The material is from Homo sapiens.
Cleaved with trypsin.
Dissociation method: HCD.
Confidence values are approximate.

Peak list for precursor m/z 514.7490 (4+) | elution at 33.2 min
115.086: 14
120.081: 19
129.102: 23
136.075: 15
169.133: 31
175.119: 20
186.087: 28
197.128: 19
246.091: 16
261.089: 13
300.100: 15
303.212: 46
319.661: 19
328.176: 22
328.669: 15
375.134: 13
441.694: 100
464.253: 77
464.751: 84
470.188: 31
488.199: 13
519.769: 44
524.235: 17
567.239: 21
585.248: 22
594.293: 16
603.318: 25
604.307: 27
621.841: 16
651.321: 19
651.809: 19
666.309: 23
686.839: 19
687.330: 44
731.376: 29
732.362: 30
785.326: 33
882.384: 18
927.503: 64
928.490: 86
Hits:
#1 Q[Deamidated]KDDPVANMEPVQGENKR	good, 95%
Molecular formula: C84H138N26O32S | Calculated monoisotopic mass: 2054.9691 Da | Mass error: -1.1 ppm | Intensity explained: 47% | Measured neutral mass: 2054.967 Da | Order not fixed by the main ion series: Q1-D4, M9-E10, P11-V12, G14-N16
Ion assignments:
175.12  y1 +R
303.21  y2 +K
603.32  y5 +GEN
731.38  y6 +Q
927.50  y8 +PV
464.25  y8++
594.29  y10++ +ME
651.32  y11++ +N
686.84  y12++ +A
488.20  b4
585.25  b5 +P
519.77  y9-H2O++
470.19  b4-H2O
567.24  b5-H2O
666.31  b6-H2O
375.13  int NME
464.75  y8++ iso1